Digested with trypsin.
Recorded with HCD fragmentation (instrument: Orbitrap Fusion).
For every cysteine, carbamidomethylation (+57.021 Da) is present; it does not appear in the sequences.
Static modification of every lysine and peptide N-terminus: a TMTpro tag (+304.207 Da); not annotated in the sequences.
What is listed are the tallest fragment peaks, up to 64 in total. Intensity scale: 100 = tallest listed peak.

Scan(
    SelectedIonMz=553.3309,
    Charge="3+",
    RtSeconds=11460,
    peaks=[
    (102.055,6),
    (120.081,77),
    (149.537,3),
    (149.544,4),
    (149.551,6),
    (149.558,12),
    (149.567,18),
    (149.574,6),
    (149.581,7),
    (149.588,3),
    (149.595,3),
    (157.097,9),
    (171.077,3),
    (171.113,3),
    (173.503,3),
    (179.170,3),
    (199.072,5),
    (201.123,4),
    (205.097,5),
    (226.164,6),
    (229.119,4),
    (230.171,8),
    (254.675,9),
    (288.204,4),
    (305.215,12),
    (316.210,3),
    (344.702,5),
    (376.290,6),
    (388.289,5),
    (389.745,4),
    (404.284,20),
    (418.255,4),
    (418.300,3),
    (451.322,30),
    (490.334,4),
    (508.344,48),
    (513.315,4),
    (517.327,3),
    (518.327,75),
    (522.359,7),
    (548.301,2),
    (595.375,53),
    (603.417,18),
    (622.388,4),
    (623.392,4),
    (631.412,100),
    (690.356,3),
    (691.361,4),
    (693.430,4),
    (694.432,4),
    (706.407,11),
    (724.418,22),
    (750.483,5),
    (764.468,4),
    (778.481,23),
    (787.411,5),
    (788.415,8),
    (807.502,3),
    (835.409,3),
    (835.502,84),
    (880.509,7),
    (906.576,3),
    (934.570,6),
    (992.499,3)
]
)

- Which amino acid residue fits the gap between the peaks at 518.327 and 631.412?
  The residue matching the gap of 113.085 is leucine or isoleucine (L/I), residue mass 113.084.

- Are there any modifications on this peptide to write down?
  No.

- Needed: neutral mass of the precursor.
  1656.971 Da, found by subtracting 1.00728 from the m/z and multiplying the difference by 3.

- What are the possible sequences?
    VNIFGVESGK (99%)

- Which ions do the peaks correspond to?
  y_1 +K (451.322); y_1++ (226.164); y_2 +G (508.344); y_2++ (254.675); y_3 +S (595.375); y_4 +E (724.418); y_6 +GV (880.509); b_1 +V (404.284); b_2 +N (518.327); b_3 +I (631.412); b_4 +F (778.481); b_5 +G (835.502); b_6 +V (934.570); y_4-H2O (706.407); a_1 (376.290); a_2 (490.334); a_3 (603.417); a_4 (750.483); a_5 (807.502); a_6 (906.576); internal GV (157.097); internal VE-CO (201.123); internal FG (205.097); internal VE (229.119); E immonium (102.055); F immonium (120.081); cleaved tag (305.215)

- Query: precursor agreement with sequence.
  Theory gives m/z 553.3305; the error is then +0.8 ppm.